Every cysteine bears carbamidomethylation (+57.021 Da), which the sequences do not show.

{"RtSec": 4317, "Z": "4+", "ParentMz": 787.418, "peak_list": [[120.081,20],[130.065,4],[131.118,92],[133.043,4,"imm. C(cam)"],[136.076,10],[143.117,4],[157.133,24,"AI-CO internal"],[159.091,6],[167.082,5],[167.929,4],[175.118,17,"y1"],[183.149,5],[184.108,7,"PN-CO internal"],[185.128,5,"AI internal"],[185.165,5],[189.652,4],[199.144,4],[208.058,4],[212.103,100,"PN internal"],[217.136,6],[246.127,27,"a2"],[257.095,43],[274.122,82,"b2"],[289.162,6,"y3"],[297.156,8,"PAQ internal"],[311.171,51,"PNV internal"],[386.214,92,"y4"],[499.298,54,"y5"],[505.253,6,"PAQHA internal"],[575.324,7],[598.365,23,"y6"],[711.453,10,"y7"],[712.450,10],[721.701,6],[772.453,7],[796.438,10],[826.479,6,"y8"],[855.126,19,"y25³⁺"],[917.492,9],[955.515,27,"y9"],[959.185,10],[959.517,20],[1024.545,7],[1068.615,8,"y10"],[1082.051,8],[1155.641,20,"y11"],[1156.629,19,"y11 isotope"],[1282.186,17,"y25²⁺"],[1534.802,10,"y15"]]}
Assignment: LCPNVPAQHAIQVALGGHQSIEDLVLPGGR [90%]
Mods: only the fixed ones; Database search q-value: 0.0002; Source protein: Alanine aminotransferase (aspC, P9WQ91); Residues: 301-330; Organism: Mycobacterium tuberculosis; Order taken from the database: L1-C2, P3-V5, P6-L15, G16-Q19

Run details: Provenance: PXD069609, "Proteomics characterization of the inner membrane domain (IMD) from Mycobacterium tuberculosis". The biological source of the sample is Mycobacterium tuberculosis TBR27. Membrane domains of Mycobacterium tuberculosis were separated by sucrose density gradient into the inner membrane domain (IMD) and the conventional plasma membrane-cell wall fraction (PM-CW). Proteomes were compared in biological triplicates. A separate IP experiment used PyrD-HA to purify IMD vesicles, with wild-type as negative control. Recorded for this sample: material: inner membrane domain fraction; medium: Middlebrook 7H9 with OADC. Enzyme: trypsin. The data come from Q Exactive.